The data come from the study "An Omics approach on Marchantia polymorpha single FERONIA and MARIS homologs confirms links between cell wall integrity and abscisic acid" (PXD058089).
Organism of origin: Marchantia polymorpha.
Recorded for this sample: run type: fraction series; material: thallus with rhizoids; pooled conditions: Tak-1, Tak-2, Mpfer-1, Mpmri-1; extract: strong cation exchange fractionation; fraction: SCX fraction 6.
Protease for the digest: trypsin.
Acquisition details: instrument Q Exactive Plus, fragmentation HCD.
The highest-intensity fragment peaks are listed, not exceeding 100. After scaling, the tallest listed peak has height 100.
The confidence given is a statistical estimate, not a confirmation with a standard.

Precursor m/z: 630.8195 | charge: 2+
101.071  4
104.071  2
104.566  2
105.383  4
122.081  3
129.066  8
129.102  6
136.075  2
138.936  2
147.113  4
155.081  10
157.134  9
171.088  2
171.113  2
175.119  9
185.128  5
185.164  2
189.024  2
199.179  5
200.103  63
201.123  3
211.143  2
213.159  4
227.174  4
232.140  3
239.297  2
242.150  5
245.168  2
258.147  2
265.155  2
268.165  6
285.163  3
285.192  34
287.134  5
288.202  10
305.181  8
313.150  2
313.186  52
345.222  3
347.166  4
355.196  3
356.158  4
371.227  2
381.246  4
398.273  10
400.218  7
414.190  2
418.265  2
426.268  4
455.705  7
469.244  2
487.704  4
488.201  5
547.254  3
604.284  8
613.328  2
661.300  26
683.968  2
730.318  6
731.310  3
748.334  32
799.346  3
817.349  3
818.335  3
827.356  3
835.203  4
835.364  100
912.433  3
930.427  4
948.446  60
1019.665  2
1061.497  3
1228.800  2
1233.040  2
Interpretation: GAAIISSGGGNGGSR (prob. 99%)
Mods: none
Theoretical neutral mass: 1259.6218 Da
Precursor error: +2.1 ppm
Taxon: Marchantia polymorpha
Measured neutral mass: 1259.624 Da
Residues the ladder does not order: G1-A2, G10-S14
Annotation:
835.364	y10
200.103	b3
948.446	y11
313.186	b4
285.192	a4
748.334	y9
661.300	y8
398.273	a5
175.119	y1
157.134	internal-AI-CO
604.284	y7
129.066	b2
730.318	y9-H2O
199.179	internal-II-CO
185.128	internal-AI
101.071	a2
426.268	b5
227.174	internal-II
201.123	internal-IS
731.310	y9-NH3
818.335	y10-NH3
547.254	y6
817.349	y10-H2O